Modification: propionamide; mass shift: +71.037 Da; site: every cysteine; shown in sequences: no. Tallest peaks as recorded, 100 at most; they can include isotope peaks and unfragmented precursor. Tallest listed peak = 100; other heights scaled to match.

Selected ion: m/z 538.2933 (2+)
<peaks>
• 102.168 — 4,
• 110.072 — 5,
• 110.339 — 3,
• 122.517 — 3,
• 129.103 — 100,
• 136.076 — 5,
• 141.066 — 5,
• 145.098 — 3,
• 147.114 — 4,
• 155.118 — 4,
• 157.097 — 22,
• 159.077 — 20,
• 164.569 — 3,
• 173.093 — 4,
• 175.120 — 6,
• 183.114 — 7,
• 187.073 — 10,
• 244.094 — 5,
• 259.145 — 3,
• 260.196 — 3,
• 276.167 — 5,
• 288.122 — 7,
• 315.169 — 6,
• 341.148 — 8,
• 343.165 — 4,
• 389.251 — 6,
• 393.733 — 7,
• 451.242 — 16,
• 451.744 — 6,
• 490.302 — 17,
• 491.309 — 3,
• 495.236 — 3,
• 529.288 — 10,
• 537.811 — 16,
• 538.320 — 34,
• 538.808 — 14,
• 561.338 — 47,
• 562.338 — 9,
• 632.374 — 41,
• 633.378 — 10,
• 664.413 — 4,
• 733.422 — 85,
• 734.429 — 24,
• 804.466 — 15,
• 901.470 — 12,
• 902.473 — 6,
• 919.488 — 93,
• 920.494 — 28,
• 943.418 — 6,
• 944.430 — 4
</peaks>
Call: GVN[+0.9840]ATAATLTR
Reliability: 0.99
Elemental formula: C44H78N14O17 | Intensity explained: 82% | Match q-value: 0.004 | Residues the ladder does not order: G1-V2
Fragment ions: 129.10: a2 | 145.10: int. AT-CO | 157.10: b2 | 159.08: int. N[+0.9840]A-CO | 173.09: int. AT | 175.12: y1 | 187.07: int. N[+0.9840]A | 259.15: y2-NH3 | 276.17: y2 | 288.12: int. N[+0.9840]AT | 315.17: a4 | 343.17: b4 | 389.25: y3 | 393.73: y8-H2O++ | 451.24: y9-H2O++ | 451.74: y9-H2O++ isotope | 490.30: y4 | 491.31: y4 isotope | 529.29: prec-H2O++ | 561.34: y5 | 562.34: y5 isotope | 632.37: y6 | 633.38: y6 isotope | 733.42: y7 | 734.43: y7 isotope | 804.47: y8 | 901.47: b10 | 902.47: b10 isotope | 919.49: y9 | 920.49: y9 isotope

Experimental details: The material is from Desulfofundulus sp. TPOSR. Experimental condition: strain: TPOSR (DSM 110707); genome: GCF_011393055.1; material: cells; treatment: lactate (20 mM) as electron donor; time: mid-exponential phase. Protease for the digest: trypsin. Instrument = Orbitrap Exploris 480; fragmentation = HCD.